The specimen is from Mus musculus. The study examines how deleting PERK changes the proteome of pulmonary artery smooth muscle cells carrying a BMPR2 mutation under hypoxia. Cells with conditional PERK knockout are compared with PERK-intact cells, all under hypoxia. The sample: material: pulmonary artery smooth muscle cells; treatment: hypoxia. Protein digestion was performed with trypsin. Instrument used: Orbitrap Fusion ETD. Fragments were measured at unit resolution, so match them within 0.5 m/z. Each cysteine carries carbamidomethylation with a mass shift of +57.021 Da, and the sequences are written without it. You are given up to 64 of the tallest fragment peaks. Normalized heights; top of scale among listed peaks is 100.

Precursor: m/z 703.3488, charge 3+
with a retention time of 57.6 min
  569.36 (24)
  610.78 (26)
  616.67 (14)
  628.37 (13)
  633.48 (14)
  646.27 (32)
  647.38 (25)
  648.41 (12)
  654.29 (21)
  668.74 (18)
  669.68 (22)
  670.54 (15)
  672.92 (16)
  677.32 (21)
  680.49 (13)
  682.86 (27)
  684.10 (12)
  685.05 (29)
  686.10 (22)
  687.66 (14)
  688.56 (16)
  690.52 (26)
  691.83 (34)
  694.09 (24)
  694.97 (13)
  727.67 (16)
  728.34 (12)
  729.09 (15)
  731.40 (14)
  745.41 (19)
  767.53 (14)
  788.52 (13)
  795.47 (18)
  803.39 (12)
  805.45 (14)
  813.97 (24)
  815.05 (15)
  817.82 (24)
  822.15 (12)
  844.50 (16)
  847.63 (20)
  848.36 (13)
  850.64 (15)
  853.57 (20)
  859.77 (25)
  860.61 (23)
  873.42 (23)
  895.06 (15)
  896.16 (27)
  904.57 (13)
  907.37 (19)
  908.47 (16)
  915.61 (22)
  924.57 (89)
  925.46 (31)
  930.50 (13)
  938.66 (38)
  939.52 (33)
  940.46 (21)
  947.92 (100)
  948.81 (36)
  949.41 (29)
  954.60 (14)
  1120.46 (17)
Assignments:
* 646.27 = y6
* 745.41 = y7
* 767.53 = b13²⁺
* 795.47 = y14²⁺
* 848.36 = b7
* 873.42 = y8
* 924.57 = y16²⁺
Matches:
- FLEEEAEKMKQVAEEAAR (0.99)
Modified residues: none; Share of listed intensity explained: 15%; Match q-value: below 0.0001; Taxon: Mus musculus; Measured neutral mass: 2107.025 Da; Order not shown by the fragments: F1-L2, E5-E7, K8-K10, E14-R18